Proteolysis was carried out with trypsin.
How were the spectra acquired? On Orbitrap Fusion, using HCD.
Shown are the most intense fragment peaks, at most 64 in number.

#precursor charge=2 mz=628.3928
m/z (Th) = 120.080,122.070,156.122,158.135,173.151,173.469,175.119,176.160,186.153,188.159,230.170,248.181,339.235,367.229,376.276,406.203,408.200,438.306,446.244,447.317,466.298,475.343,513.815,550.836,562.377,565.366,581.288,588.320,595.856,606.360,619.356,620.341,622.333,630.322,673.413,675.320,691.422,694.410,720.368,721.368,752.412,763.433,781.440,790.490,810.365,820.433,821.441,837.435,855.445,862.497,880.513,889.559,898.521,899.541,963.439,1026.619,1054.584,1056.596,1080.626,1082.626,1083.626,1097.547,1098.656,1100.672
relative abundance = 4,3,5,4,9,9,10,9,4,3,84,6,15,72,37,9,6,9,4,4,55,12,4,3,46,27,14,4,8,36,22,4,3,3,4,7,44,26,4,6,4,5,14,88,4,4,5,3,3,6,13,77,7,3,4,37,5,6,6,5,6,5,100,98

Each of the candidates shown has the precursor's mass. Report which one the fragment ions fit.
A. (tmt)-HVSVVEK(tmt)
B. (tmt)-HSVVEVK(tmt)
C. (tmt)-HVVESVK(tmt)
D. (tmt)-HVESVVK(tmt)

Answer: C, (tmt)-HVVESVK(tmt).

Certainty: 0.99
Identified fragments:
790.490	y5
230.170	intact tag
889.559	y6
367.229	b1
466.298	b2
562.377	y3
691.422	y4
376.276	y1
565.366	b3
694.410	b4
339.235	a1
781.440	b5
880.513	b6
475.343	y2
438.306	a2
862.497	b6-H2O
763.433	b5-H2O
673.413	y4-H2O